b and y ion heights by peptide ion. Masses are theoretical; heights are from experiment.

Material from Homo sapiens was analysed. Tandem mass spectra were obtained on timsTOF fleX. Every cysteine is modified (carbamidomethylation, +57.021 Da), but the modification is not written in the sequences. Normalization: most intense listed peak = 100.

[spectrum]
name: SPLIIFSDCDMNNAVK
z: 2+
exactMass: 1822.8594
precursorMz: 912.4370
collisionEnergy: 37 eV
411.260:100% "b4"
671.413:88% "b6"
1300.530:86% "y11"
317.218:75% "y3"
1153.461:72% "y10"
524.344:61% "b5"
676.345:60% "y6"
1066.429:59% "y9"
298.176:57% "b3"
1148.529:54% "b10"
758.445:51% "b7"
951.402:50% "y8"
1413.614:45% "y12"
545.304:29% "y5"
791.372:22% "y7"
1033.502:20% "b9"
1279.570:16% "b11"
873.472:10% "b8"
1526.698:8% "y13"

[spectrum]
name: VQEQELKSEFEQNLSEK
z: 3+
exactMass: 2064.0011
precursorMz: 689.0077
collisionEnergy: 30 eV
919.444:100% "y15^2+"
726.372:66% "y12^2+"
959.955:64% "b16^2+"
983.474:61% "y16^2+"
790.894:60% "y13^2+"
476.271:60% "y4"
727.362:50% "b6"
854.923:45% "y14^2+"
357.177:39% "b3"
718.373:36% "y6"
669.830:35% "y11^2+"
590.314:34% "y5"
1210.559:31% "y10"
536.269:25% "b9^2+"
994.484:19% "y8"
614.278:17% "b5"
847.416:10% "y7"

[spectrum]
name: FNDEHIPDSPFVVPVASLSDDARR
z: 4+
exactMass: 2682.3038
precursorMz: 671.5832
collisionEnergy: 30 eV
643.347:100% "y12^2+"
593.812:89% "y11^2+"
576.751:86% "b10^2+"
964.497:82% "y18^2+"
495.752:79% "y9^2+"
692.881:77% "y13^2+"
650.286:60% "b11^2+"
699.820:59% "b12^2+"
814.941:59% "y15^2+"
1055.443:59% "b9"
1021.039:54% "y19^2+"
643.247:50% "b5"
858.457:50% "y16^2+"
766.415:49% "y14^2+"
1299.564:48% "b11"
545.286:46% "y10^2+"
990.496:45% "y9"
517.284:44% "y4"
719.343:43% "y6"
756.331:43% "b6"
402.257:41% "y3"
377.146:30% "b3"
1497.701:20% "b13"
968.411:18% "b8"
749.354:11% "b13^2+"
1186.617:10% "y11"